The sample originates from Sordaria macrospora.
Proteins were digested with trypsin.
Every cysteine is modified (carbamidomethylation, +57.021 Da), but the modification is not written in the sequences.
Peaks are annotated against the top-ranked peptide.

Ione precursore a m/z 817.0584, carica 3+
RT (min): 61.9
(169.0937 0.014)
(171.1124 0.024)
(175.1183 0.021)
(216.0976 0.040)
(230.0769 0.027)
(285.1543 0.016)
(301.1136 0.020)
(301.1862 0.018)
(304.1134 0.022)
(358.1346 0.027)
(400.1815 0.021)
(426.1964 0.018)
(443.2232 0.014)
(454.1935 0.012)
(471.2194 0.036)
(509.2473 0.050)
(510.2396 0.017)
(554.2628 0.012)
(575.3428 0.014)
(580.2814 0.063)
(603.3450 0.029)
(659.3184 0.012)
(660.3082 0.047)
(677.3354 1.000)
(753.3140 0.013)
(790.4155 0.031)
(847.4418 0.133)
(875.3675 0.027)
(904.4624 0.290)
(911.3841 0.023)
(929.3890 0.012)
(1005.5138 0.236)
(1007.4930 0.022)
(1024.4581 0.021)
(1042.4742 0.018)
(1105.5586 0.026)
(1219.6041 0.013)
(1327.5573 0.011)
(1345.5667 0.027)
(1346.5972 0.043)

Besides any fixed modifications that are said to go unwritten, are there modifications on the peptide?
Yes. Present: deamidation on N7.

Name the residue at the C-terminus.
Arginine, R.

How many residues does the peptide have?
Peptide length = 26 residues.

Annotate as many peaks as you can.
b(2) 171.1124
y(1) 175.1183
internal TGG 216.0976
internal ND 230.0769
b(3) 285.1543
internal NDA 301.1136
internal STD 304.1134
internal NDAG 358.1346
b(4) 400.1815
a(5) 443.2232
b(5)-NH3 454.1935
b(5) 471.2194
y(4) 509.2473
y(5) 580.2814
y(6)-NH3 660.3082
y(6) 677.3354
b(9)-H2O 753.3140
y(7) 790.4155
y(8) 847.4418
y(9) 904.4624
b(11)-H2O 911.3841
b(11) 929.3890
y(10) 1005.5138
b(12)-H2O 1024.4581
b(12) 1042.4742
y(12) 1219.6041
b(15)-H2O 1327.5573
b(15) 1345.5667

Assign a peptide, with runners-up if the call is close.
GINDAGN[Deamidated]GAGTLSTDVTGGLPAGNYR
Confidence in the match: 90%

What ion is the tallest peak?
The annotation at m/z 677.3354 is y(6), which stands for the last 6 residues (PAGNYR), charge 1+.

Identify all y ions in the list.
y1, y4, y5, y6, y7, y8, y9, y10 and y12.